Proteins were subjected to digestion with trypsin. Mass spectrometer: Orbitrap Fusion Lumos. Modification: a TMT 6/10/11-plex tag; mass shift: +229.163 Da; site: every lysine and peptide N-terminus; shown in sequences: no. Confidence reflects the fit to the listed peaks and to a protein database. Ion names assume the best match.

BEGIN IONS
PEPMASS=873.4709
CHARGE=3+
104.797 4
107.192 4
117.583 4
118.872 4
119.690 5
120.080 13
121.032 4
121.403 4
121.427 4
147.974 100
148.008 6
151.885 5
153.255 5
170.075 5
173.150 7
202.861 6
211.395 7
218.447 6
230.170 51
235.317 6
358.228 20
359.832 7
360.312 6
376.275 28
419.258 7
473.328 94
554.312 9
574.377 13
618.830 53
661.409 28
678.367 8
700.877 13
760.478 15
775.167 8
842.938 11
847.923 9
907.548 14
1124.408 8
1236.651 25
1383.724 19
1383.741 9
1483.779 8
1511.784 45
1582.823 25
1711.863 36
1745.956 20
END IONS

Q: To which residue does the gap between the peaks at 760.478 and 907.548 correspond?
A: Taking the difference yields 147.070, in agreement with phenylalanine (F), residue mass 147.068.

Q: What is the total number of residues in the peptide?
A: Number of residues: 19.

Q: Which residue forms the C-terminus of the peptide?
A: K, lysine.

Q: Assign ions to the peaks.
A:
120.080 → immonium F
230.170 → cleaved tag
358.228 → b1
376.275 → y1
473.328 → y2
554.312 → b8²⁺
574.377 → y3
618.830 → b9²⁺
661.409 → y4
760.478 → y5
847.923 → b13-NH3²⁺
907.548 → y6
1236.651 → b9
1383.724 → b10
1483.779 → a11
1511.784 → b11
1582.823 → b12
1711.863 → b13

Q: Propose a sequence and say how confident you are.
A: QPRPQEAAEFQAEFVSTPK [99%]

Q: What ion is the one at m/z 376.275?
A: Peak m/z 376.275 -> y1: the last residue (K), charge 1+.